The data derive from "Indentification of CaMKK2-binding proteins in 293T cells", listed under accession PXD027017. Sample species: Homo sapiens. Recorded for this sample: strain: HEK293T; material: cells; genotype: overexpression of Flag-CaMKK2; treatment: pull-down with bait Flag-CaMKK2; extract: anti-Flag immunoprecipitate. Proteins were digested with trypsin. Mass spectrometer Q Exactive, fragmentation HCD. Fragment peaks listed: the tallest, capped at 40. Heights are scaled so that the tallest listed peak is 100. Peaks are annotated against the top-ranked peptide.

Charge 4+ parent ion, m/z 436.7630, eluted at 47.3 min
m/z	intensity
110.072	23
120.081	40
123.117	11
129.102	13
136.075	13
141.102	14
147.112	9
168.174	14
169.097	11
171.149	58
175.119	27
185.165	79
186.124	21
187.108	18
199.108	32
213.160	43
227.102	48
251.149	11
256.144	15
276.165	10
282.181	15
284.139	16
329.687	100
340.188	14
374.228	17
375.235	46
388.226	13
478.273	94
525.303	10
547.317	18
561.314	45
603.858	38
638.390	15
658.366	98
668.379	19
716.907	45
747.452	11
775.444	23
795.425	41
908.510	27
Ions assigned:
* 110.072 = immonium H
* 175.119 = y_1
* 185.165 = a_2
* 199.108 = int. PE-CO
* 213.160 = b_2
* 227.102 = int. PE
* 251.149 = int. LH
* 256.144 = int. PW-CO
* 276.165 = y_2
* 284.139 = int. PW
* 329.687 = y_5^2+
* 340.188 = int. PEI
* 375.235 = y_3
* 478.273 = y_11^3+
* 525.303 = int. PEIK(cam)
* 547.317 = y_8^2+
* 561.314 = y_4
* 603.858 = y_9^2+
* 638.390 = int. PEIK(cam)L
* 658.366 = y_5
* 668.379 = y_10^2+
* 716.907 = y_11^2+
* 775.444 = int. PEIK(cam)LH
* 795.425 = y_6
* 908.510 = y_7
Ranking:
1) IVVPEIK(cam)LHPWVTR [0.90]
Modified residues: carbamidomethylation on K7
Explained intensity: 77%
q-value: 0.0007
Protein's organism: Homo sapiens
Precursor neutral mass: 1743.023 Da
Residues whose order the peaks leave open: I1-V2